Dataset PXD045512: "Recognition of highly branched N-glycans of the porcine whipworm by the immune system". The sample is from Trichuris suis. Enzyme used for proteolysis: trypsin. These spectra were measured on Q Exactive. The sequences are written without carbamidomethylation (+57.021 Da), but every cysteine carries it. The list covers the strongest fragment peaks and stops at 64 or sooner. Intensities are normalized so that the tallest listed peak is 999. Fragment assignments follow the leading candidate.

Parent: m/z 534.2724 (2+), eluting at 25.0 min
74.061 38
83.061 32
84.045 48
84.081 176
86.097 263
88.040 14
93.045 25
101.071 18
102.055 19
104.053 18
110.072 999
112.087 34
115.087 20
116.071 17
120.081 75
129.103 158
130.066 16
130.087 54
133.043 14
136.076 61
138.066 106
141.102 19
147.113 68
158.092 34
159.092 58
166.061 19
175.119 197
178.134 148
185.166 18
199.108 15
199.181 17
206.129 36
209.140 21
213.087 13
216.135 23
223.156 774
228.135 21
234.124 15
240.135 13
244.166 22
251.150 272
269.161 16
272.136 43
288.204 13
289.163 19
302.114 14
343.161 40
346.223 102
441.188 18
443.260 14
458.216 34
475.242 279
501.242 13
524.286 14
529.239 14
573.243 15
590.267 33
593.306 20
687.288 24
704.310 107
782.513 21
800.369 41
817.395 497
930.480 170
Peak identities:
86.097 imm L/I
88.040 imm D
110.072 imm H
112.087 imm R-NH3
158.092 y1-NH3
159.092 imm W
175.119 y1
223.156 a2
228.135 int. LN
251.150 b2
272.136 y2-NH3
289.163 y2
302.114 int. DW
343.161 int. LND
346.223 b3-H2O
458.216 y3-NH3
475.242 y3
529.239 int. LNDW
573.243 y4-NH3
590.267 y4
593.306 b5
687.288 y5-NH3
704.310 y5
800.369 y6-NH3
817.395 y6
930.480 y7
Interpretation: HILNDWNR [near certain, 99%]
Modifications: none
Elemental formula: C47H70N16O13
Theoretical neutral mass: 1066.5308 Da
Intensity explained: 74%
Cleavages seen: 7 of 7
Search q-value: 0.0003
Observed mass: 1066.530 Da
Residues whose order the peaks leave open: none